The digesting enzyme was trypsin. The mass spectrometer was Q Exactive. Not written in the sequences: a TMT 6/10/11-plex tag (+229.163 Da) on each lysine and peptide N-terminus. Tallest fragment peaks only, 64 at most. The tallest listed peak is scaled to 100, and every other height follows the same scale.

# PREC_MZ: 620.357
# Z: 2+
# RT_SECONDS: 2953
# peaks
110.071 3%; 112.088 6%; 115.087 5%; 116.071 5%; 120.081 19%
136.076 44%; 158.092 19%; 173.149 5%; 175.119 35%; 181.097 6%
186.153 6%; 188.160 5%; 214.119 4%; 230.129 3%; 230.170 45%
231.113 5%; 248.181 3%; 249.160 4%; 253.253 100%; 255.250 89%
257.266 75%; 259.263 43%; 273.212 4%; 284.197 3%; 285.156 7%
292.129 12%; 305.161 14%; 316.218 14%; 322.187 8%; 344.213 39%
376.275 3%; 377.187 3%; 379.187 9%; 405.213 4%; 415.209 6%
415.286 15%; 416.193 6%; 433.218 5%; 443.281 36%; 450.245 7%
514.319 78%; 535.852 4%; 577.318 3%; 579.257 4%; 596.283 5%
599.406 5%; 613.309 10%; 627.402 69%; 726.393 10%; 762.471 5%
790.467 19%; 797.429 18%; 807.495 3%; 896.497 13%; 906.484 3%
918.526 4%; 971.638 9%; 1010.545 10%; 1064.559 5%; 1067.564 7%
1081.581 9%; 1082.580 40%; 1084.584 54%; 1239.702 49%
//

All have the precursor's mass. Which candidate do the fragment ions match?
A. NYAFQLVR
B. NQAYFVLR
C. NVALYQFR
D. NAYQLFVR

C - NVALYQFR.

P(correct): 0.99
Fragment ions: 175.12 [y1 +R] | 322.19 [y2 +F] | 450.25 [y3 +Q] | 613.31 [y4 +Y] | 726.39 [y5 +L] | 797.43 [y6 +A] | 896.50 [y7 +V] | 344.21 [b1 +N] | 443.28 [b2 +V] | 514.32 [b3 +A] | 627.40 [b4 +L] | 790.47 [b5 +Y] | 918.53 [b6 +Q] | 158.09 [y1-17] | 305.16 [y2-17] | 433.22 [y3-17] | 596.28 [y4-17] | 316.22 [a1] | 415.29 [a2] | 599.41 [a4] | 762.47 [a5] | 1239.70 [p] | 284.20 [internal-VAL] | 292.13 [internal-YQ] | 405.21 [internal-LYQ] | 112.09 [imm. R-17] | 120.08 [imm. F] | 136.08 [imm. Y] | 230.17 [intact tag]